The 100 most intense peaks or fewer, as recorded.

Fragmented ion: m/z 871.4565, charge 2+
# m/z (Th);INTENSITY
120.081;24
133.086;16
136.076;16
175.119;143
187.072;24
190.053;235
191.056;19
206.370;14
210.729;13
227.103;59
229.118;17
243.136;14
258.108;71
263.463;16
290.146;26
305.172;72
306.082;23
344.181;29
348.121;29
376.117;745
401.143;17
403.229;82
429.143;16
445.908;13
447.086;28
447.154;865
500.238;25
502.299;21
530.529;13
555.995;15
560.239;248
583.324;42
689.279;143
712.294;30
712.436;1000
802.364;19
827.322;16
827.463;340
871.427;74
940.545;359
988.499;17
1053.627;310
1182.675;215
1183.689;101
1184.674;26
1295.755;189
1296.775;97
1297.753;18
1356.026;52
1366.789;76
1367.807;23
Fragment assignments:
ion	m/z
y1	175.12
y2	290.15
y3	403.23
y4	502.30
y6	712.44
y7	827.46
y8	940.55
y9	1053.63
y10	1182.68
y11	1295.76
y12	1366.79
b1	190.05
b3	376.12
b4	447.15
b5	560.24
b6	689.28
b7	802.36
y10-NH3++	583.32
b4-H2O	429.14
a3	348.12
int DA	187.07
int LD	229.12
int LE	243.14
int DAA	258.11
b1 iso1	191.06
Candidate sequences: {"[Acetyl]-M[Oxidation]DAALEILDPIVLDR": 0.99}
Chemical formula: C76H128N18O26S
Theoretical neutral mass: 1740.8968 Da
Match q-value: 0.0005
Protein: Fatty acid hydroxylase domain-containing protein (SMACR_08592, A0A8S8ZBW2)
Residues: 1-15
Neutral mass: 1740.898 Da
Residues whose order the peaks leave open: D2-A3, P10-I11

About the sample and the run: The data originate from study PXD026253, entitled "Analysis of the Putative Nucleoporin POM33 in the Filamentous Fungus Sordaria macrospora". In terms of species, the sample is from Sordaria macrospora. Recorded for this sample: material: mycelium; medium: biomalt maize medium (BMM), liquid; time: 3 days growth; extract: anti-TagRFP-T pulldown, in-gel tryptic digest. The sample was digested using trypsin. The measurements were made on Q Exactive HF. Fragment m/z values are singly charged equivalents where a charge could be assigned, and as recorded otherwise.